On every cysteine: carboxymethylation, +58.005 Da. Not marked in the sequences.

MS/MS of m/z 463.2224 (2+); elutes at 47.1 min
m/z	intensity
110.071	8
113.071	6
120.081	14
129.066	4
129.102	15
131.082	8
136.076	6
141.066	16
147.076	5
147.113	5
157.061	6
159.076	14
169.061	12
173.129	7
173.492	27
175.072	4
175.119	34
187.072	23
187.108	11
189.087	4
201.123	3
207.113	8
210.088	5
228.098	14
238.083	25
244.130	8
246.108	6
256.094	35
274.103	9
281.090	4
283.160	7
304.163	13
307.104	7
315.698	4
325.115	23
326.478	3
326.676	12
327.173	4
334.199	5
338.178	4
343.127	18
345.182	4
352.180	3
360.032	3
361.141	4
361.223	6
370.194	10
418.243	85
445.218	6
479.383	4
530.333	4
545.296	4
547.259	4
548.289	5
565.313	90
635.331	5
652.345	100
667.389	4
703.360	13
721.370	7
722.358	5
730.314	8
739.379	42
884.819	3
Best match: SADSVQYR (85%); something unlisted (15%)
Precursor mass error: +0.1 ppm
Cleavages seen: 5 of 7
Organism: Homo sapiens
Residues the ladder does not order: S1-A2, V5-Q6
Labelled peaks:
110.071	8	n/a
113.071	6	n/a
120.081	14	n/a
129.066	4	n/a
129.102	15	n/a
131.082	8	a2
136.076	6	Imm-Y
141.066	16	b2-H2O
147.076	5	n/a
147.113	5	n/a
157.061	6	n/a
159.076	14	b2
169.061	12	n/a
173.129	7	n/a
173.492	27	n/a
175.072	4	n/a
175.119	34	y1
187.072	23	internal AD
187.108	11	internal SV
189.087	4	n/a
201.123	3	n/a
207.113	8	n/a
210.088	5	n/a
228.098	14	n/a
238.083	25	n/a
244.130	8	n/a
246.108	6	a3
256.094	35	b3-H2O
274.103	9	b3
281.090	4	n/a
283.160	7	y4^2
304.163	13	n/a
307.104	7	n/a
315.698	4	n/a
325.115	23	n/a
326.478	3	n/a
326.676	12	y5^2
327.173	4	n/a
334.199	5	n/a
338.178	4	y2
343.127	18	b4-H2O
345.182	4	n/a
352.180	3	n/a
360.032	3	n/a
361.141	4	b4
361.223	6	n/a
370.194	10	n/a
418.243	85	n/a
445.218	6	n/a
479.383	4	n/a
530.333	4	n/a
545.296	4	n/a
547.259	4	n/a
548.289	5	y4-NH3
565.313	90	y4
635.331	5	n/a
652.345	100	y5
667.389	4	n/a
703.360	13	n/a
721.370	7	n/a
722.358	5	n/a
730.314	8	n/a
739.379	42	n/a
884.819	3	n/a

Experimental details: Sample source (organism): Homo sapiens. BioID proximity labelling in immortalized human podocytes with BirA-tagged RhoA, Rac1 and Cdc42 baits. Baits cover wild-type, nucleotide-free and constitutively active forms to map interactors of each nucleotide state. Experimental condition: material: immortalized podocytes, streptavidin pulldown; treatment: BioID bait Rac1; genotype: nucleotide-free mutant. Peptides were generated by digestion with trypsin. Spectra were acquired on Orbitrap Fusion.